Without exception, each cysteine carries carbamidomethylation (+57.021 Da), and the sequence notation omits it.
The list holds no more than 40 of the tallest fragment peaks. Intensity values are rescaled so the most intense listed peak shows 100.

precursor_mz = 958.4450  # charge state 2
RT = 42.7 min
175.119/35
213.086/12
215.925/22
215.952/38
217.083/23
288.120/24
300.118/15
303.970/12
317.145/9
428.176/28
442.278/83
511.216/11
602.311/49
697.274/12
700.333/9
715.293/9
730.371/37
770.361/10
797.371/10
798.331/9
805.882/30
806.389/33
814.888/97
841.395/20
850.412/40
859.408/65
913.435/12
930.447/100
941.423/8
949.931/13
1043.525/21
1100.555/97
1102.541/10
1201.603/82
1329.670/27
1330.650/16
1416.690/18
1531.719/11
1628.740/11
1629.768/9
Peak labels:
  175.119 y1+ +R
  442.278 y4+ +PGI
  602.311 y5+ +C
  730.371 y6+ +Q
  859.408 y7+ +E
  930.447 y8+ +A
  1043.525 y9+ +L
  1100.555 y10+ +G
  1201.603 y11+ +T
  1329.670 y12+ +Q
  1416.690 y13+ +S
  1531.719 y14+ +D
  814.888 y15++ +P
  850.412 y16++ +A
  217.083 b2+ +TD
  288.120 b3+ +A
  715.293 b7+
  841.395 y7-H2O+
  913.435 y8-NH3+
  700.333 y13-NH3++
  805.882 y15-H2O++
  806.389 y15-NH3++
  697.274 b7-H2O+
  798.331 b8-H2O+
  949.931 parent-NH3++
  213.086 PD internal
  300.118 PDS internal
  317.145 SQT internal
  428.176 PDSQ internal
Rank 1: TDAPDSQTGLAEQCPGIR
Confidence: very high
Next best: none found
Chemical formula: C77H126N24O31S | Monoisotopic mass: 1914.8742 Da | Intensity explained: 87% | Backbone bonds with an ion: 14 of 17 | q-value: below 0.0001 | Organism: Bos taurus

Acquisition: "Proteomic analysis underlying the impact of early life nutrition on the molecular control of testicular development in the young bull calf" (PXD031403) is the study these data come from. The origin of the sample is Bos taurus. Sample details: material: testes parenchyma. Enzymatic digestion was performed using trypsin. Spectra were acquired by HCD fragmentation; the instrument was Q Exactive.